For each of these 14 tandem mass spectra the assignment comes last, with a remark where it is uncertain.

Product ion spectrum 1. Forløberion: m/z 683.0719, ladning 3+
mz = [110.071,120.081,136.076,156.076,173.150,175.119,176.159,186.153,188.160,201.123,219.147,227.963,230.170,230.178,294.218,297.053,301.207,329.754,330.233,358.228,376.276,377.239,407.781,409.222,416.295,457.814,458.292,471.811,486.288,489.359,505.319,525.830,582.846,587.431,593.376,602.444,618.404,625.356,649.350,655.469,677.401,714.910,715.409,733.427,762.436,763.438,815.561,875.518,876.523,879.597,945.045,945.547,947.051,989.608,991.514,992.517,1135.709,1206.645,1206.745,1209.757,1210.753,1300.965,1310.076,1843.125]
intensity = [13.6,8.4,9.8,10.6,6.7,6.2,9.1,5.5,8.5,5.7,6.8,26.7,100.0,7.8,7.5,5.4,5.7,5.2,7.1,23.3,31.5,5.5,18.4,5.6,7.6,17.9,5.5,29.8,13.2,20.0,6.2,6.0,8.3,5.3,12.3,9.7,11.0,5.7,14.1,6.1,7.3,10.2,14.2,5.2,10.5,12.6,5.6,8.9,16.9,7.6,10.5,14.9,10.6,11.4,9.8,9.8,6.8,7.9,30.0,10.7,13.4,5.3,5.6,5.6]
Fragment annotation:
- intact tag, 230.17
- y1, 376.28
- b4 2+, 471.81
- b3 2+, 407.78
- b8 2+ isotope, 715.41
- y3, 618.40
- b8 2+, 714.91
- y6 isotope, 992.52
- y6, 991.51
- b1 2+, 294.22
- y2, 505.32
- b1, 587.43
- y4, 733.43
Possible peptides:
#1 (+229.16)-K(+229.16)VQQIEEDLEK(+229.16) with an M+1 precursor | 99%
Modified residues: a TMT 6/10/11-plex tag on the N-terminus, a TMT 6/10/11-plex tag on K1 and a TMT 6/10/11-plex tag on K11

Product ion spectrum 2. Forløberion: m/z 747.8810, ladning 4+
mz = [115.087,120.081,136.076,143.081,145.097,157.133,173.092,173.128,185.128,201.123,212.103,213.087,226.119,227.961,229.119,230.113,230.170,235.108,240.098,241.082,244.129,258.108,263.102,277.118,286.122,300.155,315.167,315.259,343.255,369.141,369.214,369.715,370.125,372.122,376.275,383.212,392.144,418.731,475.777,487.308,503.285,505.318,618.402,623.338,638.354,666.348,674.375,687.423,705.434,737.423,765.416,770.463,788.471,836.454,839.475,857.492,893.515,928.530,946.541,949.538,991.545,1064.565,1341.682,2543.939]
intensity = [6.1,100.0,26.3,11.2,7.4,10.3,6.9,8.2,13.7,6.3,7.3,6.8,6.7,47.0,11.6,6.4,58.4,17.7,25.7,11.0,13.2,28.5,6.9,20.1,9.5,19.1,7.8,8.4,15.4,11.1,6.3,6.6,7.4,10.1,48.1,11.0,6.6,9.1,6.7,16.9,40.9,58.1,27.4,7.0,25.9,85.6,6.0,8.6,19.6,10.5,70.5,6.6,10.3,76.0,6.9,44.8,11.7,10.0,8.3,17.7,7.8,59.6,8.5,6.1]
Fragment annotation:
- immonium F, 120.08
- b3, 666.35
- b5, 836.45
- b4, 765.42
- b7, 1064.57
- intact tag, 230.17
- y2, 505.32
- y1, 376.28
- y6-H2O, 857.49
- b2, 503.29
- internal EQ, 258.11
- y3, 618.40
- immonium Y, 136.08
- a3, 638.35
- internal EQ-H2O, 240.10
- internal FE, 277.12
- y4, 705.43
- internal ALD, 300.16
- b6, 949.54
- internal DF-CO, 235.11
- y2-H2O, 487.31
- b1, 343.26
- internal AL, 185.13
- internal ATA, 244.13
- internal LD, 229.12
- internal AA, 143.08
- a4, 737.42
- y5, 788.47
- internal AL-CO, 157.13
- y7-H2O, 928.53
- y4-H2O, 687.42
- a1, 315.26
- y7, 946.54
- internal SL-CO, 173.13
- internal ATAA, 315.17
- internal AT-CO, 145.10
- internal AAS-H2O, 212.10
- internal DF, 263.10
- internal AT, 173.09
- internal ATA-H2O, 226.12
- internal DFE, 392.14
- y5-H2O, 770.46
- internal AAS, 230.11
- internal SL, 201.12
- internal AA-CO, 115.09
Possible peptides:
#1 (+229.16)-LC(+57.02)YVALDFEQEMATAAAST(-18.01)SLEK(+229.16) | 75%
#2 another sequence or form | 25%

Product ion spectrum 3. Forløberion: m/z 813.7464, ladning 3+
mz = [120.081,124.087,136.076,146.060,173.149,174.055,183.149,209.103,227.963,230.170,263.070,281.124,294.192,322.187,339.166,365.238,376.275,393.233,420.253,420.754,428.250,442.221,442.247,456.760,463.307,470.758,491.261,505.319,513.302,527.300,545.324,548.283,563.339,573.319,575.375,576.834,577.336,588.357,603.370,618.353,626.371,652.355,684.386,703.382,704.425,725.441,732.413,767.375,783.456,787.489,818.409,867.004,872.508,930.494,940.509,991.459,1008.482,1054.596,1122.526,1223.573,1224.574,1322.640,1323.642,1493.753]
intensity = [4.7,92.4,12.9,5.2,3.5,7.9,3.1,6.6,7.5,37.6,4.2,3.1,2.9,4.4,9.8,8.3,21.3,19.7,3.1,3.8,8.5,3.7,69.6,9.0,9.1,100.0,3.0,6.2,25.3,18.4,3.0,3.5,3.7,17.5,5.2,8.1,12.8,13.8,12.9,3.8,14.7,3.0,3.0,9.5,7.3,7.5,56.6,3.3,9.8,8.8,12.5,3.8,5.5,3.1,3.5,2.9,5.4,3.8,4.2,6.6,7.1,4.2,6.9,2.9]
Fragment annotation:
- intact tag, 230.17
- y1, 376.28
- b3, 573.32
- y3, 626.37
- immonium Y, 136.08
- b5, 783.46
- y2, 463.31
- y4, 725.44
- y5, 872.51
- immonium F, 120.08
- b6, 930.49
- a3, 545.32
- b4-H2O, 652.36
Possible peptides:
#1 (+229.16)-NTQPIM(+15.99)NTN(+0.98)GSYFVYSK(+229.16) | 70%
#2 (+229.16)-NTQPIM(+15.99)N(+0.98)TNGSYFVYSK(+229.16) | 10%
#3 another sequence or form | 20%

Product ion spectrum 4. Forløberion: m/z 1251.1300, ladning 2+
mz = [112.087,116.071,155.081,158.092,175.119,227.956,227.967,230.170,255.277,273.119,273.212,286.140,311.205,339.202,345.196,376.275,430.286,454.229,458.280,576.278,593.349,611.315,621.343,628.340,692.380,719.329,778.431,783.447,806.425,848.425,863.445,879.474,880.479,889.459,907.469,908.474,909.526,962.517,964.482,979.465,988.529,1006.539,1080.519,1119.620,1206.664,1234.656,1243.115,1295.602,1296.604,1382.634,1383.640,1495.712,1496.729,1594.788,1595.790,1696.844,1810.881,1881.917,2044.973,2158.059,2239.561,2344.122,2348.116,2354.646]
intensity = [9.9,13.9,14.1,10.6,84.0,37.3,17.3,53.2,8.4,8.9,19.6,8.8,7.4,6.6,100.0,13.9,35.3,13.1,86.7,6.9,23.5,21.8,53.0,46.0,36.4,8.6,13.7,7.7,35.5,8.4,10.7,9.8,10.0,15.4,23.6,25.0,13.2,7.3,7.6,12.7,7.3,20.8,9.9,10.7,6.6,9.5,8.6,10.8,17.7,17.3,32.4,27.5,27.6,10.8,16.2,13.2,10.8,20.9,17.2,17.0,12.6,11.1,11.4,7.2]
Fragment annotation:
- b1, 345.20
- b2, 458.28
- y1, 175.12
- intact tag, 230.17
- b3, 621.34
- y6, 628.34
- b4, 692.38
- b5, 806.43
- a2, 430.29
- y14, 1495.71
- b6 isotope, 908.47
- b6, 907.47
- a3, 593.35
- y6-NH3, 611.32
- b7, 1006.54
- y13, 1382.63
- y15 isotope, 1595.79
- b6-H2O, 889.46
- internal PG, 155.08
- a5, 778.43
- internal PGIAD, 454.23
- y8, 979.47
- y12, 1295.60
- y15, 1594.79
- b8, 1119.62
- y1-NH3, 158.09
- a6 isotope, 880.48
- immonium R-NH3, 112.09
- y9, 1080.52
- a6, 879.47
- y2-NH3, 273.12
- y16 2+, 848.43
- b7-H2O, 988.53
- internal PGIA, 339.20
- b9, 1206.66
Possible peptides:
#1 (+229.16)-DLYANTVLSGGTTM(+57.02)YPGIADR | 45%
#2 another sequence or form | 55%

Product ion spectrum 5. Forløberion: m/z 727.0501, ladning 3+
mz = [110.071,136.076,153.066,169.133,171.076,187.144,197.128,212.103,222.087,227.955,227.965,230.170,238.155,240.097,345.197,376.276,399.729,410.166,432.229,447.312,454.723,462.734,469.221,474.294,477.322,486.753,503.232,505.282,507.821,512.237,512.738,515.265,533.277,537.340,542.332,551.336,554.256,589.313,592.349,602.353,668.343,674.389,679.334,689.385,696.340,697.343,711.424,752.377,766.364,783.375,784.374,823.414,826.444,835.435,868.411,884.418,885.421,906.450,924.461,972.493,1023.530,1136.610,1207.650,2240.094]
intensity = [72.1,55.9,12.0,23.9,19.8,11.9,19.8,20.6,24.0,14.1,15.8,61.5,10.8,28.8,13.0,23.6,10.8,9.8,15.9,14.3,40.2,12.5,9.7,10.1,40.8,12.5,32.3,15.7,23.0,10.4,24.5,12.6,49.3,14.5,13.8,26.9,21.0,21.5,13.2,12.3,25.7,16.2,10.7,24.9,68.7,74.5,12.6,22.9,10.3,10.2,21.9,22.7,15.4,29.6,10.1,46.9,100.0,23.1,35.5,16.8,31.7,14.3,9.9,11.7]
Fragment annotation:
- immonium H, 110.07
- intact tag, 230.17
- immonium Y, 136.08
- y2, 477.32
- b7, 924.46
- b8, 1023.53
- y5, 835.44
- y1, 376.28
- b7-H2O, 906.45
- b5, 752.38
- b6, 823.41
- b4, 589.31
- y6, 972.49
- b9, 1136.61
- y3, 592.35
- y6 2+, 486.75
- b10, 1207.65
Possible peptides:
#1 (+229.16)-TSGNYATVIAHN(+0.98)QDTK(+229.16) | 50%
#2 (+229.16)-TSGNYATVIAHNQ(+0.98)DTK(+229.16) | 50%
The peaks do not settle the modification site.

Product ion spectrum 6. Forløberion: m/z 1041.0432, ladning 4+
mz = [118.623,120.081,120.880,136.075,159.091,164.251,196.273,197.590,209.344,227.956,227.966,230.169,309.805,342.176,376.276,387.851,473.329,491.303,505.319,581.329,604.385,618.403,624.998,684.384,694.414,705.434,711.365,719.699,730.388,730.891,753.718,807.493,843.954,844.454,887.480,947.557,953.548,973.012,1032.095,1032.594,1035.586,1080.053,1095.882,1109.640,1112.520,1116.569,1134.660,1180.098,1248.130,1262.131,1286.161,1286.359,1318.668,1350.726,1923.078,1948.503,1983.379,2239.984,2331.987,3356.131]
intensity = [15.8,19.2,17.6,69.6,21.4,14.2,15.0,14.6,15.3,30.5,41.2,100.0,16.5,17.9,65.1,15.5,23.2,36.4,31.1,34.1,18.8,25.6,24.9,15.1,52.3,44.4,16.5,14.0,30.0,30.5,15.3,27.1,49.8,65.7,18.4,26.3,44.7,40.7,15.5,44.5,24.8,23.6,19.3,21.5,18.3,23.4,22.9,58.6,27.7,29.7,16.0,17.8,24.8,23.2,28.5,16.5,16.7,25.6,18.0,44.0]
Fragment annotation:
- intact tag, 230.17
- immonium Y, 136.08
- b13 2+, 844.45
- y1, 376.28
- y6, 953.55
- y4, 705.43
- b15 2+, 973.01
- y2, 491.30
- b11 2+ isotope, 730.89
- b11 2+, 730.39
- b21 2+, 1262.13
- y7-NH3, 1035.59
- b22 2+, 1318.67
- y8, 1109.64
- immonium W, 159.09
- immonium F, 120.08
- y3, 604.39
- y22-H2O 2+, 1286.16
Possible peptides:
#1 (+229.16)-ITVFSERDPANIN(+0.98)WASAGAEYIVESTGVFTTIDK(+229.16) | 30%
#2 (+229.16)-ITVFSERDPANINWASAGAEYIVESTGVFTTIDK(+229.16) with an M+1 precursor | 15%
#3 (+229.16)-ITVFSERDPAN(+0.98)INWASAGAEYIVESTGVFTTIDK(+229.16) | 15%
#4 another sequence or form | 40%

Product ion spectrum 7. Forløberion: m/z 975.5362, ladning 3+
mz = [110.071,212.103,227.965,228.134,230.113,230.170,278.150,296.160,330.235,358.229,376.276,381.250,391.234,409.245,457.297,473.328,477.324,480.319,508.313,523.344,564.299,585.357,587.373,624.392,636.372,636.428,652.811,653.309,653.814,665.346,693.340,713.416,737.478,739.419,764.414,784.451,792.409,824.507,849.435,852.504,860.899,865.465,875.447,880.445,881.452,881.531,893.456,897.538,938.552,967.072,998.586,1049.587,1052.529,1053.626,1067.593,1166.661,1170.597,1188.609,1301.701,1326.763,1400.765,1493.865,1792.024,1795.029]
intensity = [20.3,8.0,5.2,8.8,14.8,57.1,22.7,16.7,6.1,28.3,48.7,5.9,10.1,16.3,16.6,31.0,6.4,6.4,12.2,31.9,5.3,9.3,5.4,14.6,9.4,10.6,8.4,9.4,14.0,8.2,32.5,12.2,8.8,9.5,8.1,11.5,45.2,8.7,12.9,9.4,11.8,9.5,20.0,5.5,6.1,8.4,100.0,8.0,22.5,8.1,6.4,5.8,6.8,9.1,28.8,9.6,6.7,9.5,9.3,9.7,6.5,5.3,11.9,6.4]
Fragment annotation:
- b6, 893.46
- intact tag, 230.17
- y1, 376.28
- b5, 792.41
- b4, 693.34
- y2, 523.34
- y8, 1067.59
- internal TPP-H2O, 278.15
- y7, 938.55
- b6-H2O, 875.45
- internal TPP, 296.16
- internal PPTL, 409.25
- internal QT, 230.11
- internal PPTLV, 508.31
- y3, 636.43
- y9, 1166.66
- b9, 1188.61
- a6, 865.47
- internal PPTLVQ, 636.37
- b10, 1301.70
- y4, 737.48
- internal VQ, 228.13
- y5, 824.51
- y6, 881.53
- a4, 665.35
- a5, 764.41
- internal QT-H2O, 212.10
- b9-H2O, 1170.60
- b11, 1400.77
- y8-H2O, 1049.59
- b3, 564.30
Possible peptides:
#1 (+229.16)-GYNEVTPPTLVQTQVEGGSTLFK(+229.16) with an M+1 precursor | 98%
Modified residues: a TMT 6/10/11-plex tag on the N-terminus and a TMT 6/10/11-plex tag on K23

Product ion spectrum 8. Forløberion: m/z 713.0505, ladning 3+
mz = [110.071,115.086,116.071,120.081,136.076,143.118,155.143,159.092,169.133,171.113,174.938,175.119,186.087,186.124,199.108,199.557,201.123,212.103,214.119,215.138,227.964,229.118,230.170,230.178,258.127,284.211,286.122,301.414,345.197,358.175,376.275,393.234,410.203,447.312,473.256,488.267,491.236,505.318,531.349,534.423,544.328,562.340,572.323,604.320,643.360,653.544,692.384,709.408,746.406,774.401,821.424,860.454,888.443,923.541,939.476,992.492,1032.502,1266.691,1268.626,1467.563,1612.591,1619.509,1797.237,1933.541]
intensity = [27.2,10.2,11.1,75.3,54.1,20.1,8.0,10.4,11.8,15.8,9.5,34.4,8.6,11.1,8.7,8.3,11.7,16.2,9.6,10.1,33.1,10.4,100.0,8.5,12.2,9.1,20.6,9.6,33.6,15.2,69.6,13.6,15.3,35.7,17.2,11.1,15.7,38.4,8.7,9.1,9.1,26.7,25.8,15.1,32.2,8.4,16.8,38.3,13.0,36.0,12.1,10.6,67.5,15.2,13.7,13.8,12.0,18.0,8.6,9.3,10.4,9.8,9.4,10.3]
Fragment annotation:
- intact tag, 230.17
- immonium F, 120.08
- y1, 376.28
- b6, 888.44
- y4, 709.41
- b5, 774.40
- y2, 447.31
- b1, 345.20
- b4, 643.36
- y3, 562.34
- b3, 572.32
- b2, 473.26
- y4-NH3, 692.38
- y6, 923.54
- a5, 746.41
- a6, 860.45
- a3, 544.33
Possible peptides:
#1 (+229.16)-N(+0.98)QVAMNPTQTIFDAK(+229.16) | 98%
Modified residues: a TMT 6/10/11-plex tag on the N-terminus, deamidation on N1 and a TMT 6/10/11-plex tag on K15

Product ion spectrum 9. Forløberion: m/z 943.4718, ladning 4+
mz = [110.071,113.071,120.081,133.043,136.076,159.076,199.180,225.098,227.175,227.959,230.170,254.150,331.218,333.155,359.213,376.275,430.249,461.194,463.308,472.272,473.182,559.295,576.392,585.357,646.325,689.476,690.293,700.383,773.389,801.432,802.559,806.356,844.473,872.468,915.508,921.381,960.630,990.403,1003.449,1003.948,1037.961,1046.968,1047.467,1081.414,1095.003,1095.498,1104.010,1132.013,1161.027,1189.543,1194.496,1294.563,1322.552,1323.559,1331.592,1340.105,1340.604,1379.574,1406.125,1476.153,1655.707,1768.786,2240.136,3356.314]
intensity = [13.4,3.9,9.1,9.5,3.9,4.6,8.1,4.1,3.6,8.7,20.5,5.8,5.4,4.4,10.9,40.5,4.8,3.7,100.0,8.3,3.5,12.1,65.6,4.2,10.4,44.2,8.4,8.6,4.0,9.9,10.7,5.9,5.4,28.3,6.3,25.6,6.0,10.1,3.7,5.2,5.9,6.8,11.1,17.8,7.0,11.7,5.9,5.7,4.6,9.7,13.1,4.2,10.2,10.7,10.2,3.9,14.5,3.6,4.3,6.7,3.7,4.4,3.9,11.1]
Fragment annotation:
- y2, 463.31
- y3, 576.39
- y4, 689.48
- y1, 376.28
- b6, 921.38
- intact tag, 230.17
- b7, 1081.41
- b24 2+ isotope, 1340.60
- immonium H, 110.07
- b8, 1194.50
- b3, 559.30
- b17-NH3 2+ isotope, 1095.50
- b16 2+ isotope, 1047.47
- b1, 359.21
- y5, 802.56
- b9 isotope, 1323.56
- b4, 646.33
- b9, 1322.55
- b24-NH3 2+, 1331.59
- immonium C(cam), 133.04
- immonium F, 120.08
- internal LL-CO, 199.18
- b17-NH3 2+, 1095.00
- b16 2+, 1046.97
- b27-NH3 2+, 1476.15
- y7, 960.63
- b5, 806.36
- b16-H2O 2+, 1037.96
- b18 2+, 1132.01
- a1, 331.22
- b15 2+ isotope, 1003.95
- b2, 430.25
- internal GT, 159.08
- internal QGF, 333.16
- a9, 1294.56
- internal HS, 225.10
- b24 2+, 1340.11
- b15 2+, 1003.45
- b10, 1379.57
- internal LL, 227.18
Possible peptides:
#1 (+229.16)-EAESC(+57.02)DC(+57.02)LQGFQLTHSLGGGTGSGMGTLLISK(+229.16) with an M+1 precursor | 75%
#2 (+229.16)-EAESC(+57.02)DC(+57.02)LQGFQ(+0.98)LTHSLGGGTGSGMGTLLISK(+229.16) | 15%
The 1 Da shift has two readings: isotope or deamidation.

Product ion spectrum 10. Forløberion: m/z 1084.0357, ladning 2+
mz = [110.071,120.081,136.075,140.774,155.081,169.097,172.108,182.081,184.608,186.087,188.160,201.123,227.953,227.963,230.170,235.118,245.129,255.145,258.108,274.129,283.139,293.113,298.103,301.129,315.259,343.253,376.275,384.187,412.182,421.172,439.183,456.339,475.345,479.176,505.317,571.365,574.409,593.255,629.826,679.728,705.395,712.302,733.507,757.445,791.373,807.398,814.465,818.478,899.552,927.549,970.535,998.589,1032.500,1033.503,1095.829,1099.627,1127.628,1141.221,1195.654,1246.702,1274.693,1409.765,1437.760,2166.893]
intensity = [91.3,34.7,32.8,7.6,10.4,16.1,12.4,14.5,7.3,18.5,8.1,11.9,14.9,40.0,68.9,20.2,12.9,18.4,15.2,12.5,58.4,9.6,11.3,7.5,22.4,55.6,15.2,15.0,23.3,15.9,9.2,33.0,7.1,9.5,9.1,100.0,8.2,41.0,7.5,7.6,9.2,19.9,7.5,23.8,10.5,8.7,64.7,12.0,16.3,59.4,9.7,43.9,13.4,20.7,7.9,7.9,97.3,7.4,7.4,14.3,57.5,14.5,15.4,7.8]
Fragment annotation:
- b3, 571.37
- b8, 1127.63
- immonium H, 110.07
- intact tag, 230.17
- b5, 814.47
- b6, 927.55
- internal PGQ, 283.14
- b9, 1274.69
- b1, 343.25
- b7, 998.59
- y5, 593.26
- immonium F, 120.08
- b2, 456.34
- immonium Y, 136.08
- b4, 757.45
- internal PGQE, 412.18
- a1, 315.26
- internal HP, 235.12
- y6-H2O, 712.30
- internal GQ, 186.09
- a6, 899.55
- y3-H2O, 421.17
- b10, 1437.76
- internal QE, 258.11
- a10, 1409.77
- y1, 182.08
- a9, 1246.70
- internal PG, 155.08
- y2-H2O, 293.11
- y4-NH3, 479.18
- y3, 439.18
- a8, 1099.63
- internal YH, 301.13
Possible peptides:
#1 (+229.16)-LIDWGLAEFYHPGQEY | 99%
Modified residues: a TMT 6/10/11-plex tag on the N-terminus | Specificity: one end was not made by the enzyme

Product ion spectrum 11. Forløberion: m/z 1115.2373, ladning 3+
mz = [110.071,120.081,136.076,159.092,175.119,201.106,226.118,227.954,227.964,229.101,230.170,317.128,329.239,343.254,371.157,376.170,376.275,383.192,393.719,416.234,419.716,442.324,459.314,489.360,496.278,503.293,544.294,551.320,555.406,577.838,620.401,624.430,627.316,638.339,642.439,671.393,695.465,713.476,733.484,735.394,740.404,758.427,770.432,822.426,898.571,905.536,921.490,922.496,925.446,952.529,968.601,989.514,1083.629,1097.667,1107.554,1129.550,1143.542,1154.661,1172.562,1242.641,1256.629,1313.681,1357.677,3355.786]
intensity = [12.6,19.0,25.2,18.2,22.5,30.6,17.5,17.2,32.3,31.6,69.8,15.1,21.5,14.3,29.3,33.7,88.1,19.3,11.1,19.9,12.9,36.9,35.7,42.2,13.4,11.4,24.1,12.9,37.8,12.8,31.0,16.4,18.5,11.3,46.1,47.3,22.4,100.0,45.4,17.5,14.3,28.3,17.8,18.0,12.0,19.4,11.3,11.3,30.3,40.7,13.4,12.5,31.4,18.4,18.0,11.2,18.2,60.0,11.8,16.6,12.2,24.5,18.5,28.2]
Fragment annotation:
- b5, 713.48
- y1, 376.28
- intact tag, 230.17
- b10, 1154.66
- y4-CH4SO, 671.39
- b4, 642.44
- b3, 555.41
- b2, 442.32
- y2-CH4SO, 459.31
- internal PMF, 376.17
- b9, 1083.63
- internal PSAD, 371.16
- y5-CH4SO, 758.43
- immonium Y, 136.08
- b5-H2O, 695.47
- b1, 329.24
- immonium F, 120.08
- y5, 822.43
- y8-CH4SO, 1107.55
- y4, 735.39
- b4-H2O, 624.43
- internal VC(+57.02)G, 317.13
- b8, 968.60
- y3, 638.34
- y6-CH4SO isotope, 922.50
- y6-CH4SO, 921.49
Possible peptides:
#1 (+229.16)-VIISAPSADAPMFVC(+57.02)GVNLDAYSPDM(+15.99)K(+229.16) with an M+1 precursor | 85%
#2 another sequence or form | 15%
Modified residues: a TMT 6/10/11-plex tag on the N-terminus, carbamidomethylation on C15, oxidation on M26 and a TMT 6/10/11-plex tag on K27

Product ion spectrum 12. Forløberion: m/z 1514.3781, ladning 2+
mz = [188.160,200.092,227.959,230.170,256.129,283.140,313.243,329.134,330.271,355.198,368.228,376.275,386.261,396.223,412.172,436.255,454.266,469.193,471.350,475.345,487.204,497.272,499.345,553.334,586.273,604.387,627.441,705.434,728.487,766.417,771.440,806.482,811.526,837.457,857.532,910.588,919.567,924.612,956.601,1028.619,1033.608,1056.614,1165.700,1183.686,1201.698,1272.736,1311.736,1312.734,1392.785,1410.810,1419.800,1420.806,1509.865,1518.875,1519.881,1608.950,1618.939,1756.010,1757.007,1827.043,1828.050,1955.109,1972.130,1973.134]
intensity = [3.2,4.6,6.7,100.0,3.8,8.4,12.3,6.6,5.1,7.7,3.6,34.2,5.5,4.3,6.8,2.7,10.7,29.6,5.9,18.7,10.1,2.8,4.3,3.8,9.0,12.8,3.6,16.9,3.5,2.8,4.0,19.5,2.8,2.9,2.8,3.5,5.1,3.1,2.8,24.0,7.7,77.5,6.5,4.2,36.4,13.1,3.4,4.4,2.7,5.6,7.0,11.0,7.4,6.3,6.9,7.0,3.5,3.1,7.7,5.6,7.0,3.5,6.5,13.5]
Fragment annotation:
- intact tag, 230.17
- b7, 1056.61
- y9, 1201.70
- y1, 376.28
- a7, 1028.62
- y5, 806.48
- y2, 475.35
- y4, 705.43
- y17 isotope, 1973.13
- y10, 1272.74
- y3, 604.39
- y11 isotope, 1420.81
- internal PGTVV, 454.27
- internal PAN, 283.14
- y7, 1033.61
- internal PGTV, 355.20
- b12, 1509.87
- b15 isotope, 1828.05
- y11, 1419.80
- b13, 1608.95
- y12 isotope, 1519.88
- y17, 1972.13
- y12, 1518.88
- b11, 1410.81
- b15, 1827.04
- y6, 919.57
- b10 isotope, 1312.73
- internal PANI, 396.22
- y9-H2O, 1183.69
- internal PGTVVV, 553.33
- internal PGT, 256.13
- y17-NH3, 1955.11
- b10, 1311.74
- b14, 1756.01
- internal PANIT, 497.27
- b11-H2O, 1392.79
Possible peptides:
#1 (+229.16)-VETGVLK(+100.02)PGTVVVFAPANITTEVK(+229.16) | 85%
#2 another sequence or form | 15%
Modified residues: a TMT 6/10/11-plex tag on the N-terminus, succinylation on K7 and a TMT 6/10/11-plex tag on K24

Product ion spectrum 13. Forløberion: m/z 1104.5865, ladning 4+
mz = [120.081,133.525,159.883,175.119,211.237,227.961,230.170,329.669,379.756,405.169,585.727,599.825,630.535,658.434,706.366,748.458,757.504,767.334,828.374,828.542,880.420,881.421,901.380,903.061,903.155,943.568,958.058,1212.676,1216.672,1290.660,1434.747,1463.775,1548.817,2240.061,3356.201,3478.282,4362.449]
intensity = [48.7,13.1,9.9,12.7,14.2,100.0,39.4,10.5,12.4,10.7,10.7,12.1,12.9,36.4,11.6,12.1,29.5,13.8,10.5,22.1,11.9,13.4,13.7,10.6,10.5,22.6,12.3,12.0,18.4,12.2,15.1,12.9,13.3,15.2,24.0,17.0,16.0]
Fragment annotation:
- immonium F, 120.08
- intact tag, 230.17
- b4, 658.43
- b5, 757.50
- b7, 943.57
- b6, 828.54
- b10, 1216.67
- y7, 767.33
- y8 isotope, 881.42
- y1, 175.12
- y12, 1290.66
- internal NIYK(+229.16), 748.46
- b18 2+, 1212.68
- y8, 880.42
Possible peptides:
#1 (+229.16)-ITTIVADTGDFEAINIYK(+229.16)PTDATTNPSLILSASSMER with an M+1 precursor | 90%
Modified residues: a TMT 6/10/11-plex tag on the N-terminus and a TMT 6/10/11-plex tag on K18

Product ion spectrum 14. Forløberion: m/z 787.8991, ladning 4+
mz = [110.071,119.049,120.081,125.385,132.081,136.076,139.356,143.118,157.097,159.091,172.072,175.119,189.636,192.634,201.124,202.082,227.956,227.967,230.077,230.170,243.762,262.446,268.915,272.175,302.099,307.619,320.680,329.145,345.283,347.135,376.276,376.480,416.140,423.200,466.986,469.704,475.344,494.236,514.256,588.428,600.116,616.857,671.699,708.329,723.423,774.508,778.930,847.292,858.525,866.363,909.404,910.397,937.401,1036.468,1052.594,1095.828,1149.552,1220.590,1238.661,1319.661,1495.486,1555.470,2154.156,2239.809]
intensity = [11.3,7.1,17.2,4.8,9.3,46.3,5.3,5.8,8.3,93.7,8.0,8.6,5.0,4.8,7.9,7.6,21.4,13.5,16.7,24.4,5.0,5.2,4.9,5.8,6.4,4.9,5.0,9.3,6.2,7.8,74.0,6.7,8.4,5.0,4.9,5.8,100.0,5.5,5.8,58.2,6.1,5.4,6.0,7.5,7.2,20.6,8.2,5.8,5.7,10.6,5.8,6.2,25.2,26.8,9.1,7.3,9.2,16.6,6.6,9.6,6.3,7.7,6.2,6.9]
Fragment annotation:
- y2, 475.34
- immonium W, 159.09
- y1, 376.28
- y3, 588.43
- immonium Y, 136.08
- b10, 1036.47
- b9, 937.40
- intact tag, 230.17
- y4, 774.51
- b2, 230.08
- b12, 1220.59
- immonium H, 110.07
- b8, 866.36
- b13, 1319.66
- b3, 329.15
- b11, 1149.55
- y6, 1052.59
- internal NGED, 416.14
- internal VG, 157.10
- internal NG, 172.07
- internal SI, 201.12
- a2, 202.08
- y8, 1238.66
- internal GED, 302.10
- a9, 909.40
- internal GLDH, 423.20
Possible peptides:
#1 NDVDGLDHAVLAVGYGSINGEDYWLVK(+229.16) | 99%
Modified residues: a TMT 6/10/11-plex tag on K27

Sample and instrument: Origin (species): Drosophila melanogaster. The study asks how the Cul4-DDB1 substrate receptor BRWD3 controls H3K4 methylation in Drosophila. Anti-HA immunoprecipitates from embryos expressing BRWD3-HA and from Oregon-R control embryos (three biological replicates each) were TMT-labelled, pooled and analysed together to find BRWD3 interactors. Sample conditions: material: embryos; time: 18-24 h after egg laying; extract: anti-HA immunoprecipitation; mixed conditions: BRWD3-HA IP and Oregon-R control IP, 3 replicates each. The protease here was trypsin. Fragment spectra were generated by HCD and measured on Orbitrap Fusion.